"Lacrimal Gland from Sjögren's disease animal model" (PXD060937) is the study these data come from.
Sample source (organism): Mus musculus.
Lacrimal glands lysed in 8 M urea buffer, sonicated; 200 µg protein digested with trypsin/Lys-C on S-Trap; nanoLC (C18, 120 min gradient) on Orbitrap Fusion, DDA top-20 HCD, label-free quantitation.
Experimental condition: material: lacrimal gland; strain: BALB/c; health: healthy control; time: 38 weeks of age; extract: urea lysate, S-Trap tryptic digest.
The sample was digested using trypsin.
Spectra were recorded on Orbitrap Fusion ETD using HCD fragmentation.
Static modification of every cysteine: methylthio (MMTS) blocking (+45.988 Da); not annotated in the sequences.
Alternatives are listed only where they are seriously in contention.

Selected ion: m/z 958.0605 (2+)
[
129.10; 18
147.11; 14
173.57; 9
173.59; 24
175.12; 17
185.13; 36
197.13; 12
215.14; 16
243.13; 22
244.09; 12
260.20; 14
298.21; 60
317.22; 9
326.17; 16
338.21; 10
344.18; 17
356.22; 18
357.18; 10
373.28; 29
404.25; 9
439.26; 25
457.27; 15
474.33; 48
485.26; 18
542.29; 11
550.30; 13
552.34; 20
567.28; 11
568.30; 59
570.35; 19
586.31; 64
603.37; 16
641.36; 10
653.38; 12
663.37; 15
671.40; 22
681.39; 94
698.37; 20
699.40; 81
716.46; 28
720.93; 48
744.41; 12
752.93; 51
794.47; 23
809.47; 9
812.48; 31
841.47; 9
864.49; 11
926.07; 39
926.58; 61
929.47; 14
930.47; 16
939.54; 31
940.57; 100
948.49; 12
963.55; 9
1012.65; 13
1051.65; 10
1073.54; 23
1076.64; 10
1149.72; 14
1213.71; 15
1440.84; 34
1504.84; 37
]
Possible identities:
#1 ALLLPGHHLVTVM[Oxidation]LSGIK 99%
Modified residues: oxidation on M13 | Calculated mass: 1914.1125 Da | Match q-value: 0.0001 | Protein: Staphylococcal nuclease domain-containing protein 1 (Snd1, Q78PY7) | Protein positions: 210-227 | Neutral mass: 1914.106 Da | Order not shown by the fragments: A1-L2, P5-H7, T11-L14
Assignments: 129.10 y1-H2O+, 147.11 y1+, 185.13 b2+, 260.20 y2+, 298.21 b3+, 317.22 y3+, 404.25 y4+, 720.93 y14-CH4SO++, 744.41 y14-NH3++, 752.93 y14++, 809.47 y15++, 864.49 y8+, 926.07 precursor-CH4SO++, 926.58 precursor-CH4SO++ M+1, 963.55 y9+, 1012.65 y10-CH4SO+, 1051.65 b10+, 1076.64 y10+, 1213.71 y11+, 1440.84 y14-CH4SO+, 1504.84 y14+